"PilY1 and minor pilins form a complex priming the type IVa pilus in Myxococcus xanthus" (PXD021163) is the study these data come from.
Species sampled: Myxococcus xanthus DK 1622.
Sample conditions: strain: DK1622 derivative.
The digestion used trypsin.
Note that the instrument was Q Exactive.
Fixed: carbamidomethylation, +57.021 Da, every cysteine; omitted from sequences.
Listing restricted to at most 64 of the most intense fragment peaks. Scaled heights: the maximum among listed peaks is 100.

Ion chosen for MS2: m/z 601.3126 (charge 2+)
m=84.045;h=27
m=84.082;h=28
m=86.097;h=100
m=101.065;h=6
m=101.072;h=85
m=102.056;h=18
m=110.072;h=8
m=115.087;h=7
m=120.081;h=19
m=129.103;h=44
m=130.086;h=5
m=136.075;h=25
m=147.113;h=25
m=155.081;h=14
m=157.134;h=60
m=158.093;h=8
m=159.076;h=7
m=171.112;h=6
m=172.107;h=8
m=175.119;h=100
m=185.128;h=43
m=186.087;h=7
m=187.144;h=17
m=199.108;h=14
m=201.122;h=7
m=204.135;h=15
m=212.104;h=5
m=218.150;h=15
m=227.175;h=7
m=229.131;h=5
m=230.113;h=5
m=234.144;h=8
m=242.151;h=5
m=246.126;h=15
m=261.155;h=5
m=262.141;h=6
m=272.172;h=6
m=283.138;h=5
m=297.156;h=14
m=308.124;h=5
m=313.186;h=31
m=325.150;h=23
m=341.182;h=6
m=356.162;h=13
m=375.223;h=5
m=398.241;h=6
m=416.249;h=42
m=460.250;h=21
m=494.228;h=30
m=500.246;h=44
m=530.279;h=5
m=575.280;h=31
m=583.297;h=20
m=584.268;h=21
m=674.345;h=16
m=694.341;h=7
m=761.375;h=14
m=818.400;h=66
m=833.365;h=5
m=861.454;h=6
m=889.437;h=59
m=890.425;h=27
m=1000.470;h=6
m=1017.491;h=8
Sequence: ALQAGSVDAVDR 0.99
Chemical formula: C49H84N16O19
Monoisotopic mass: 1200.6099 Da
Share of listed intensity explained: 55%
Bonds covered: 8 of 11
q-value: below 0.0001
Species: Myxococcus xanthus
Neutral mass: 1200.611 Da
Identified fragments:
m=84.045;h=27 immonium Q-NH3
m=84.082;h=28 ?
m=86.097;h=100 immonium L/I
m=101.065;h=6 ?
m=101.072;h=85 immonium Q
m=102.056;h=18 ?
m=110.072;h=8 ?
m=115.087;h=7 ?
m=120.081;h=19 ?
m=129.103;h=44 ?
m=130.086;h=5 ?
m=136.075;h=25 ?
m=147.113;h=25 ?
m=155.081;h=14 ?
m=157.134;h=60 a2
m=158.093;h=8 y1-NH3
m=159.076;h=7 ?
m=171.112;h=6 internal AV
m=172.107;h=8 ?
m=175.119;h=100 y1
m=185.128;h=43 b2
m=186.087;h=7 ?
m=187.144;h=17 ?
m=199.108;h=14 ?
m=201.122;h=7 ?
m=204.135;h=15 ?
m=212.104;h=5 ?
m=218.150;h=15 ?
m=227.175;h=7 ?
m=229.131;h=5 ?
m=230.113;h=5 ?
m=234.144;h=8 ?
m=242.151;h=5 internal LQ
m=246.126;h=15 ?
m=261.155;h=5 ?
m=262.141;h=6 ?
m=272.172;h=6 ?
m=283.138;h=5 ?
m=297.156;h=14 ?
m=308.124;h=5 ?
m=313.186;h=31 b3
m=325.150;h=23 ?
m=341.182;h=6 ?
m=356.162;h=13 ?
m=375.223;h=5 ?
m=398.241;h=6 ?
m=416.249;h=42 ?
m=460.250;h=21 y4
m=494.228;h=30 ?
m=500.246;h=44 y10-H2O^2
m=530.279;h=5 ?
m=575.280;h=31 y5
m=583.297;h=20 ?
m=584.268;h=21 ?
m=674.345;h=16 y6
m=694.341;h=7 ?
m=761.375;h=14 y7
m=818.400;h=66 y8
m=833.365;h=5 ?
m=861.454;h=6 ?
m=889.437;h=59 y9
m=890.425;h=27 ?
m=1000.470;h=6 y10-NH3
m=1017.491;h=8 y10